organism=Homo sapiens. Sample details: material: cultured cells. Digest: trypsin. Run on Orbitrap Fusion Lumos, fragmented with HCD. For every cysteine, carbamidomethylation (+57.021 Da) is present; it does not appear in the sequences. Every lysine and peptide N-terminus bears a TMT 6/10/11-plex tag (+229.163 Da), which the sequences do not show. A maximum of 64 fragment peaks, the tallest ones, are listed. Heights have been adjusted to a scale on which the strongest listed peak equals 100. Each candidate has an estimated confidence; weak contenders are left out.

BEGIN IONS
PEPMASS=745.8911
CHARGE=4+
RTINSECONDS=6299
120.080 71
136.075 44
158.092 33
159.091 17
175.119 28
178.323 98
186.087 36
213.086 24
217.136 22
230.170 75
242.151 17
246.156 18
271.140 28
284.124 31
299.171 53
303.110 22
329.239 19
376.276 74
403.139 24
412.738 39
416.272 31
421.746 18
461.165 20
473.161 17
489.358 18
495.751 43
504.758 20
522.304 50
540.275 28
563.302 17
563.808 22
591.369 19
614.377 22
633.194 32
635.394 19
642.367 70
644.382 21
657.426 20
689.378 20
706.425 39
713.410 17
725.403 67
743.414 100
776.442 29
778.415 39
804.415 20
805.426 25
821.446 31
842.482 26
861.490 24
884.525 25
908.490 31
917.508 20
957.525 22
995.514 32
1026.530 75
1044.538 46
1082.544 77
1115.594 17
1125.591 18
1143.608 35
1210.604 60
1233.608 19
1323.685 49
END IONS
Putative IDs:
#1 VSPETVDSVIMGNVLQSSSDAIYLAR (0.99)
Modifications: only the fixed ones; Formula: C126[13C]4H215N32[15N]O44S; Calculated mass: 2979.5426 Da; Precursor error: -2.4 ppm; Bond coverage: 18 of 25; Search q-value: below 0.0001; Source protein: 3-ketoacyl-CoA thiolase, mitochondrial (ACAA2, P42765); Residues: 46-71; Species: Homo sapiens; Measured neutral mass: 2979.535 Da; Residues whose order the peaks leave open: P3-E4, D7-S8, I10-V14, Y23-L24
Marked peaks:
immonium Y 136.075
y1-NH3 158.092
y1 175.119
whole tag 230.170
LQ internal 242.151
y2 246.156
GNV internal 271.140
MGN internal 303.110
b1 329.239
b2 416.272
y4 522.304
y5 635.394
b4 642.367
y6 706.425
b5-H2O 725.403
b5 743.414
y7-NH3 804.415
y7 821.446
b6 842.482
y8 908.490
y9 995.514
b8-H2O 1026.530
b8 1044.538
y10 1082.544
b9-H2O 1125.591
b9 1143.608
y11 1210.604
y12 1323.685